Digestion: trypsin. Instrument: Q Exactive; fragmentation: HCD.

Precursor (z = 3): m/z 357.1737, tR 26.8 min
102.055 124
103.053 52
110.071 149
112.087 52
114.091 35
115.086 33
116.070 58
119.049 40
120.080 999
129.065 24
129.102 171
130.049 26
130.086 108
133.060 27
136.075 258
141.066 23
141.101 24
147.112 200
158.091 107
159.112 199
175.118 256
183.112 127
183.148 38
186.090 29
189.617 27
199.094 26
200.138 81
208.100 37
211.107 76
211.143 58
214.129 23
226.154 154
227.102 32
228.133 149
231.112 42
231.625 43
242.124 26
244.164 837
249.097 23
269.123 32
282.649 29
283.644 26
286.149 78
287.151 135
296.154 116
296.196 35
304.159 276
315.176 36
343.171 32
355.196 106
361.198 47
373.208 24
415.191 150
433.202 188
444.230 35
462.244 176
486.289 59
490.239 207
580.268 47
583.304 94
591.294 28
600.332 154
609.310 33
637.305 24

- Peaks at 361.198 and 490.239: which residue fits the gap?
  The gap amounts to 129.041; the matching residue is glutamate (E) at residue mass 129.043.

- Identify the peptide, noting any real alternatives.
  FRGEFEER (0.99)

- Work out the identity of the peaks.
  immonium E = 102.055, immonium R-NH3 = 112.087, immonium F = 120.080, y1-NH3 = 158.091, y1 = 175.118, y3-H2O++ = 208.100, y2-H2O = 286.149, b2-NH3 = 287.151, y2 = 304.159, internal RGE = 343.171, b3 = 361.198, y3-H2O = 415.191, y3 = 433.202, a4 = 462.244, b4 = 490.239, y4 = 580.268, a5 = 609.310, b5 = 637.305

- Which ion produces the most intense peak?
  The signal at m/z 120.080 corresponds to immonium F, namely the immonium ion of phenylalanine.

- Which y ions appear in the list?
  y1, y2, y3 and y4.

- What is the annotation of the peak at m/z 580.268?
  m/z 580.268: y4, the last 4 residues (FEER), charge 1+.